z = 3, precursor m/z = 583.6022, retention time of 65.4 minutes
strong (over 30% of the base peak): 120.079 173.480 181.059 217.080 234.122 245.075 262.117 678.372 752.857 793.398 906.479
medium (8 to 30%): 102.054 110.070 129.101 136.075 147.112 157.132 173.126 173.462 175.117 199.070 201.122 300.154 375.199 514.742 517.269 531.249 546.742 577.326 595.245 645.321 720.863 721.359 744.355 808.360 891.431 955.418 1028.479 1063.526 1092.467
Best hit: DEGELIHFNVDSAM[+15.9949]R (90%)
Formula: C73H113N21O27S
Intensity explained: 40%
Identified fragments:
- 217.080: a2
- 120.079: Imm-F
- 245.075: b2
- 752.857: y13²⁺
- 744.355: y7-CH4SO
- 955.418: y8
- 546.742: y9²⁺
- 175.117: y1
- 300.154: int(GEL)
- 102.054: Imm-E
- 110.070: Imm-H
- 1028.479: y9-CH4SO
- 595.245: y5
- 514.742: y9-CH4SO²⁺
- 808.360: y7
- 720.863: y13-CH4SO²⁺
- 531.249: y5-CH4SO

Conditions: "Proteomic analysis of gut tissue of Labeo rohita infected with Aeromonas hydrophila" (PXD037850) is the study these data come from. Derived from Labeo rohita. Sample conditions: material: intestine tissue; treatment: vehicle (PBS injection); time: 48 hours post infection. Protein digestion was performed with trypsin. Tandem mass spectra were obtained on Orbitrap Fusion by means of HCD fragmentation.